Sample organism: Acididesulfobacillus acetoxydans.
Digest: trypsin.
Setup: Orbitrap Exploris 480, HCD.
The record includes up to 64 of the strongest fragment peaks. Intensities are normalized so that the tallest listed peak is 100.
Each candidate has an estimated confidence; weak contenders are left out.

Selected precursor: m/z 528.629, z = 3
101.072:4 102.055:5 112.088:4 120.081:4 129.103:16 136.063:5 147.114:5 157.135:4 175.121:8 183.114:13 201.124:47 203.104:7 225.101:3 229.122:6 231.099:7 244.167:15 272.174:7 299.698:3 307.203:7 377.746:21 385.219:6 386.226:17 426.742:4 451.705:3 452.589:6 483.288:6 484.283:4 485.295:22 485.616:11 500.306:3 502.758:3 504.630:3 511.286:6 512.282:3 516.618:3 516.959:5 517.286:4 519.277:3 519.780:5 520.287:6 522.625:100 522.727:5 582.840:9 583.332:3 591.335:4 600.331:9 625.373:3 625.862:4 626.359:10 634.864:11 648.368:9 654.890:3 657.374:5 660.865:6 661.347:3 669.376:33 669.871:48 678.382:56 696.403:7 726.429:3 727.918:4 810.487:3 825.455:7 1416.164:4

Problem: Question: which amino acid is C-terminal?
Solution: Arginine, symbol R.

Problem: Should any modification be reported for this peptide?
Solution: No.

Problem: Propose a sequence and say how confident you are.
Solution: EVSSAQIDRGRIPR, 0.99

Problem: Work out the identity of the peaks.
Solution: {"101.072": "Q immonium", "102.055": "a1", "112.088": "R-NH3 immonium", "175.121": "y1", "201.124": "a2", "229.122": "b2", "272.174": "y2", "299.698": "y5 2+", "377.746": "y6 2+", "426.742": "y7-NH3 2+", "452.589": "y12 3+", "483.288": "y8-NH3 2+", "485.616": "y13 3+", "522.625": "prec-H2O 3+", "582.840": "y10-NH3 2+", "625.862": "y11-H2O 2+", "626.359": "y11-NH3 2+", "634.864": "y11 2+", "669.376": "y12-H2O 2+", "669.871": "y12-NH3 2+", "678.382": "y12 2+", "727.918": "y13 2+"}